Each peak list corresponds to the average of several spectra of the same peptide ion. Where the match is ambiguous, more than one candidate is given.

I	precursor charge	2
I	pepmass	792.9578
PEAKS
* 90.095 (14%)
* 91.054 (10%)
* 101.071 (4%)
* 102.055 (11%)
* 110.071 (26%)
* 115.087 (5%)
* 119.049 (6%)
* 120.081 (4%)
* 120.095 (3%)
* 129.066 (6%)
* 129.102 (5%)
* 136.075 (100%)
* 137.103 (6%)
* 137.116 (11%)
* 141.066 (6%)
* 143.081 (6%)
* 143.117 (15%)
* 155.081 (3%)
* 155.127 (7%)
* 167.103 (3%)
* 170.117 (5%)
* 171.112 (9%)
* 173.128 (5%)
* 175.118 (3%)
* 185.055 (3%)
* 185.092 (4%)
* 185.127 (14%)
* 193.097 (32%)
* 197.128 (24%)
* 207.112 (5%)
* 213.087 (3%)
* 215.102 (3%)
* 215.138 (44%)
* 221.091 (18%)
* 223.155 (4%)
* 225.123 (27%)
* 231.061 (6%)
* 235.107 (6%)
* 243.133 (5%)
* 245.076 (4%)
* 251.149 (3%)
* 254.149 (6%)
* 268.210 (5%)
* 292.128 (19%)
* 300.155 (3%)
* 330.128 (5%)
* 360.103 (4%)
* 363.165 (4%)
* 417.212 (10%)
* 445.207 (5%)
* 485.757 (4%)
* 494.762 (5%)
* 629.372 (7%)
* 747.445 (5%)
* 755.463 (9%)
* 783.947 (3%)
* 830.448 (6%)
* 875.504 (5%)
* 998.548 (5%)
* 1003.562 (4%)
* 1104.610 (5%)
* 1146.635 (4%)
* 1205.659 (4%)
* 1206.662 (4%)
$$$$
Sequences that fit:
1. GLLHR(+10.01)QDASLVSIR(+10.01): good
Chemical formula: C55[13C]12H117N15[15N]8O20
Intensity explained: 16%
Identified fragments: 101.071 Imm-Q | 110.071 Imm-H | 143.117 a2+ | 171.112 b2+ | 185.127 y1+ | 485.757 b9-H2O++ | 494.762 b9++ | 755.463 y7+ | 783.947 p-H2O++ | 830.448 b7+ | 998.548 y9+

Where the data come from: In terms of species, the sample is from Escherichia coli. Peptides were fragmented with HCD.